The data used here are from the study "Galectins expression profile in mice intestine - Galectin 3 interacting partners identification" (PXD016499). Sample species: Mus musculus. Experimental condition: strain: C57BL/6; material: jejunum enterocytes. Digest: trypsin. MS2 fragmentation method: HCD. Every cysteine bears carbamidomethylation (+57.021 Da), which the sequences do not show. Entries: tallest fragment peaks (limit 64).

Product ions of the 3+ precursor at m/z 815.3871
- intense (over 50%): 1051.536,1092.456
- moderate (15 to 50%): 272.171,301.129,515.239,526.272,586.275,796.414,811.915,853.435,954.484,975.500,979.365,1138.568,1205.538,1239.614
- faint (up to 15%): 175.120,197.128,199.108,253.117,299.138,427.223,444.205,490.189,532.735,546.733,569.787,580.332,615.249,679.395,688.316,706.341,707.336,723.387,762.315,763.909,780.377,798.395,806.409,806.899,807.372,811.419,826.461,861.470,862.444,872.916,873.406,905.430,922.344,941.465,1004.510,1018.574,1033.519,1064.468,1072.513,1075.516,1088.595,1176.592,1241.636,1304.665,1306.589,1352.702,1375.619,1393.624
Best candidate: YHGEQFCGLLTSPTGPLAACHK - 0.99
Monoisotopic mass: 2443.1413 Da
Explained intensity: 65%
Bond coverage: 16 of 21
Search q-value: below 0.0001
Protein: Mucin-2 (Fcgbp, E9Q9C6)
Location: 1035-1056
Taxon: Mus musculus
Neutral mass: 2443.139 Da
What each peak is: 1051.54 (y_10), 1092.46 (b_9), 526.27 (y_10²⁺), 979.37 (b_8), 853.44 (y_8), 1239.61 (y_12), 1138.57 (y_11), 796.41 (y_7), 1205.54 (b_10), 301.13 (b_2), 954.48 (y_9), 586.28 (y_5), 515.24 (y_4), 1064.47 (a_9), 569.79 (y_11²⁺), 1033.52 (y_10-H2O), 1393.62 (b_12), 546.73 (b_9²⁺), 1375.62 (b_12-H2O), 922.34 (b_7), 444.21 (y_3), 615.25 (b_5), 1352.70 (y_13), 427.22 (y_8²⁺), 490.19 (b_8²⁺), 688.32 (b_12-H2O²⁺), 1072.51 (y_20²⁺), 762.32 (b_6), 873.41 (b_16²⁺), 1306.59 (b_11), 199.11 (int PT)